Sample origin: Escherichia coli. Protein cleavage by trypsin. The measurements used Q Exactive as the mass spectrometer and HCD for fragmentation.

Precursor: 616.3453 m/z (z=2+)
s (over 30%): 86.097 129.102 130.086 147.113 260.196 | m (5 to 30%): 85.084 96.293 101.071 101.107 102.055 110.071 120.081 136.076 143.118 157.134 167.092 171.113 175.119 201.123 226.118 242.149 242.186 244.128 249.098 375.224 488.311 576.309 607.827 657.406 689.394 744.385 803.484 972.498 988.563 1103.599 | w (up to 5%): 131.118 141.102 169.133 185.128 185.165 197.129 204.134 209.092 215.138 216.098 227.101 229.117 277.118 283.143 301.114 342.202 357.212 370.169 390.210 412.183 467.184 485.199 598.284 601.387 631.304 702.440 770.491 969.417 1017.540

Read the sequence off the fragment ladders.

The precursor has m/z 616.3453 and charge 2+, which gives a neutral mass of 1230.676 Da.

y series, read from the C-terminus, beginning at water plus a proton (19.018):
y1 147.113: +128.095 = K
y2 260.196: +113.083 = L/I
y3 375.224: +115.028 = D
y4 488.311: +113.087 = L/I
y5 601.387: +113.076 = L/I
y6 702.440: +101.053 = T
y7 803.484: +101.044 = T
y9 988.563: +185.079 = tentatively A + N, or G + Q, order unknown
y10 1103.599: +115.036 = D
From the final y ion to the whole peptide (MH+): 128.08 = K

From a start of one proton (1.007), the b ions read from the N-terminal end:
b2 244.128: +243.121 = tentatively D + K, or G + W, or R + S, order unknown
b? 631.304: +387.176 = a gap, not read here
b? 744.385: +113.081 = L/I
b? 972.498: +228.113 = tentatively D + L/I, or E + V, or M + P, order unknown
(MH+ - H2O) less the final b ion: 241.17 = tentatively K + L/I, order unknown

Result: KD(185.079 Da)TTLLDLK, incomplete where a mass is shown. L is written for L/I.

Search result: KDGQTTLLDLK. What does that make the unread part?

- GQ: calculated 185.080, observed 185.079
Its calculated mass is 1230.682 Da, and the precursor gives 1230.676.

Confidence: 90%
Fragment annotation: y1 147.113; y2 260.196; y3 375.224; y4 488.311; y5 601.387; y6 702.440; y7 803.484; y9 988.563; y10 1103.599; b2 244.128; b6 631.304; b7 744.385; b9 972.498; y1-18 129.102; y1-17 130.086; y2-18 242.186; y3-18 357.212; b2-18 226.118; b2-17 227.101; b3-18 283.143; b4-17 412.183; a1 101.107; parent-17^2+ 607.827; int TL-18 197.129; int LD-28 201.123; int TL 215.138; int LD 229.117; int DGQ 301.114; int LLD 342.202; immonium L/I 86.097; immonium Q 101.071